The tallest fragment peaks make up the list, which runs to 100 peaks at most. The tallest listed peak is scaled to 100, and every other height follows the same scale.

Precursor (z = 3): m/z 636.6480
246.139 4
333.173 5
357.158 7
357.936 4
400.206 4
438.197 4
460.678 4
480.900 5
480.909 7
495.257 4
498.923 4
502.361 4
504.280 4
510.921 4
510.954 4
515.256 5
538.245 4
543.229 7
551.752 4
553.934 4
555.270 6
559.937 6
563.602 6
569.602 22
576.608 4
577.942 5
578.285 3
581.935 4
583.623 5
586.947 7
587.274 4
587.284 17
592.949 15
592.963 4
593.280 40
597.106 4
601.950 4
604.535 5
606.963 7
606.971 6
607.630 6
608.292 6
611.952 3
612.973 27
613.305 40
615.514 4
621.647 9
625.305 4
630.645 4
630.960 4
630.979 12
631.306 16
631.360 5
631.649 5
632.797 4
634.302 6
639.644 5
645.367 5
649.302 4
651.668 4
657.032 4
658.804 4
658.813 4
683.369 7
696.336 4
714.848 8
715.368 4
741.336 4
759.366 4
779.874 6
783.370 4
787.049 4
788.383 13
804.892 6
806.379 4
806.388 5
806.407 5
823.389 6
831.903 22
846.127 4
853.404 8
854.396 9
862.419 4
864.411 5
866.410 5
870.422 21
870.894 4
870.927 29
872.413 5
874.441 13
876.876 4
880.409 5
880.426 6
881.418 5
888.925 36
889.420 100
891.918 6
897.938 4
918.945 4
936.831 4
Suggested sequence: APQMDWSKKNELFSNL
Estimated confidence: very high
Alternatives: none
Chemical formula: C85H130N22O26S; Theoretical neutral mass: 1906.9247 Da; Share of listed intensity explained: 31%; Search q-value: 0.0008; Order not shown by the fragments: M4-D5, W6-L12
Peak assignments: y3 at 333.173, y11^2 at 683.369, y13^2 at 806.388, y14^2 at 870.422, y15^2 at 918.945, y15^3 at 612.973, b5 at 543.229, b12^2 at 714.848, b13^2 at 788.383, b14^2 at 831.903, b15^2 at 888.925, b11-18^2 at 649.302, b13-17^2 at 779.874, b14-17^2 at 823.389, b15-17^2 at 880.409, p-18^3 at 630.645, p-17^3 at 630.979, y15^3 iso1 at 613.305, y14^2 iso1 at 870.927

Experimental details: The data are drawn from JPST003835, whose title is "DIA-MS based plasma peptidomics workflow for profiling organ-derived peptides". Sample: Mus musculus. No protease step here; the peptides were measured undigested. The instrument used was timsTOF HT.